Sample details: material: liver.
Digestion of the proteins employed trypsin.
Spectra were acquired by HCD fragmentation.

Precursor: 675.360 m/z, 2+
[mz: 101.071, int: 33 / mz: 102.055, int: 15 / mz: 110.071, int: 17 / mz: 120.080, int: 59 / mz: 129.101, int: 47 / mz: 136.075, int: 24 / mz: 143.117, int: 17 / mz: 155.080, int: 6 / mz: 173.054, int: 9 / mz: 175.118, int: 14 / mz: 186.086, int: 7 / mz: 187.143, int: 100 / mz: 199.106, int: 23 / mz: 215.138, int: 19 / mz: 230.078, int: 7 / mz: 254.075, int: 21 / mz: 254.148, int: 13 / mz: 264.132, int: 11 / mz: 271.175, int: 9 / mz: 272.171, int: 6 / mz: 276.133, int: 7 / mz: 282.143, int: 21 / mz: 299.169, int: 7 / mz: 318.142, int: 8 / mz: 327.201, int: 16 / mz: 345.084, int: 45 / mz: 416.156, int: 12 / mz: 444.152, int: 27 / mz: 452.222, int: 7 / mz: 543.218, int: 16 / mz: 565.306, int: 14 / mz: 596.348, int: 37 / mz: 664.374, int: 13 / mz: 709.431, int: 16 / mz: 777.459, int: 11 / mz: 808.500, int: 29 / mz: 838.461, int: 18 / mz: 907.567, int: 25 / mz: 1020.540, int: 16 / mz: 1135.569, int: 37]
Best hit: TLDGGELVINYR
Confidence in the match: secure, 99%
Matched intensity: 35%
Bonds covered: 7 of 11
Cleavage: one end was not made by the enzyme
Residues the ladder does not order: T1-L2, G4-E6, N10-Y11
Explained peaks: imm(E) at 102.055 | imm(Y) at 136.075 | y1 at 175.118 | a2 at 187.143 | b2 at 215.138 | int DGG at 230.078 | int VIN at 327.201 | y3 at 452.222 | y4 at 565.306 | y5 at 664.374 | y6 at 777.459 | y9 at 1020.540 | y10 at 1135.569